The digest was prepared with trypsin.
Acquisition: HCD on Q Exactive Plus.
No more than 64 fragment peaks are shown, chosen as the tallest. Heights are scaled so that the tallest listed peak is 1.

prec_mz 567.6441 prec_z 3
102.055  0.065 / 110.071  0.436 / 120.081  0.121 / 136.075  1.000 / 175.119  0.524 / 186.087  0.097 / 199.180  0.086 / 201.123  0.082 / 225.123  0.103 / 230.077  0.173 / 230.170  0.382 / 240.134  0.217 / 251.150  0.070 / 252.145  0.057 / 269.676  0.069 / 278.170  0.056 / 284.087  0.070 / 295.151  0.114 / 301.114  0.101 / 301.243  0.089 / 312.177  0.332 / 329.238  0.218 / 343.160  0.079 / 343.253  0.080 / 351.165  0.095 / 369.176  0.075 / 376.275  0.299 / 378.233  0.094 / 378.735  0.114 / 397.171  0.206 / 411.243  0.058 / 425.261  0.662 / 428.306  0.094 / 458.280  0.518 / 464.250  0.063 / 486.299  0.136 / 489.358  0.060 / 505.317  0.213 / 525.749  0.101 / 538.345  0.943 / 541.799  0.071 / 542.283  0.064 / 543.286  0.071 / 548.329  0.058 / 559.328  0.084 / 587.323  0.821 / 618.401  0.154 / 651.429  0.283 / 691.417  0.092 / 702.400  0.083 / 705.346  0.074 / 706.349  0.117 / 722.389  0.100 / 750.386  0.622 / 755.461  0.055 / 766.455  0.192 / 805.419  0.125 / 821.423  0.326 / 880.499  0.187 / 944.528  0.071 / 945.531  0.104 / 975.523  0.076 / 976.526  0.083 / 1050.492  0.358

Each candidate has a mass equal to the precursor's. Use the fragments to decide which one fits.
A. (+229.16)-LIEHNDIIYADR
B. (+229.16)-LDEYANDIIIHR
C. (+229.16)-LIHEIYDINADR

Candidate B: (+229.16)-LDEYANDIIIHR. Matched fragment ions of the b and y series: 2 for A, 14 for B and 2 for C.

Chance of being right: 0.99
Annotation: y1+ +R = 175.12, y2+ +H = 312.18, y3+ +I = 425.26, y4+ +I = 538.35, y4++ = 269.68, y5+ +I = 651.43, y6+ +D = 766.46, y7+ +N = 880.50, b1+ +(+229.16)-L = 343.25, b2+ +D = 458.28, b3+ +E = 587.32, b4+ +Y = 750.39, b5+ +A = 821.42, b7+ +ND = 1050.49, y2-NH3+ = 295.15, a3+ = 559.33, a4+ = 722.39, AN internal = 186.09, ND internal = 230.08, IH internal = 251.15, AND internal = 301.11, NDI internal = 343.16, E immonium = 102.06, H immonium = 110.07, Y immonium = 136.08, cleaved tag = 230.17